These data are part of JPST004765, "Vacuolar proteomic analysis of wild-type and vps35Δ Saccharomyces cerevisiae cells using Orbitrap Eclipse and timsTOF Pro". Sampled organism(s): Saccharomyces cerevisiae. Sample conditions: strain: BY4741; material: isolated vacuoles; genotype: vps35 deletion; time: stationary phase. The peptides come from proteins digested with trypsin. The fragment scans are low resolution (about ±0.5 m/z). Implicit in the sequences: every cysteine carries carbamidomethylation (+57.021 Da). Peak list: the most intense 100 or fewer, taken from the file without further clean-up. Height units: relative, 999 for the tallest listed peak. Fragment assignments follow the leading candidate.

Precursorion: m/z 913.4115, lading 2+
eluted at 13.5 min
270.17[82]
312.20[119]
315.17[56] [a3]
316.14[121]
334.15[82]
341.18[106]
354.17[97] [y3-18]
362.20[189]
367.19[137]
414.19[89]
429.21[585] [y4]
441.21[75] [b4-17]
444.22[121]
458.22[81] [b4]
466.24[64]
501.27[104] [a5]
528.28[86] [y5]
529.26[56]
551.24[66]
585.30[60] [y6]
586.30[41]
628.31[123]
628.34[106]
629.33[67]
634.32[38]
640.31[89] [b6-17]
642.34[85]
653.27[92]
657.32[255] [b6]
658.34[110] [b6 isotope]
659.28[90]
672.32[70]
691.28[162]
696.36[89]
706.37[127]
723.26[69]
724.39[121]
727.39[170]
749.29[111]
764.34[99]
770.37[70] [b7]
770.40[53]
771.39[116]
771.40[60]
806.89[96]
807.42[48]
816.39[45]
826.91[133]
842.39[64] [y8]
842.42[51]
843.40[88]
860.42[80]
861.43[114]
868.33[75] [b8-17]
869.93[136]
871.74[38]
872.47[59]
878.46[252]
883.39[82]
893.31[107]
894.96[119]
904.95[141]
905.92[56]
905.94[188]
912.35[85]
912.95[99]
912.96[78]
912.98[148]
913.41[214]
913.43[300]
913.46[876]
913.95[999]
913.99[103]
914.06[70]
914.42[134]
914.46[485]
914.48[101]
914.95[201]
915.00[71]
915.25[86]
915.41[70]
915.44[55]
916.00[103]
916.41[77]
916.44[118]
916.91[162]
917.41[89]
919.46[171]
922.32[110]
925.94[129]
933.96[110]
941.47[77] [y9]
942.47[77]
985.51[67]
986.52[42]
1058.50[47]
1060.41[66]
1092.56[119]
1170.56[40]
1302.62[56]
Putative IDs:
* NVEDAQLDVEQGVGHTD | near certain
Elemental formula: C74H116N22O32
Mass error: -2.3 ppm
Backbone bonds with an ion: 8 of 16
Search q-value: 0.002
Taxon: Saccharomyces cerevisiae
Measured neutral mass: 1824.808 Da
Specificity: one end was not made by the enzyme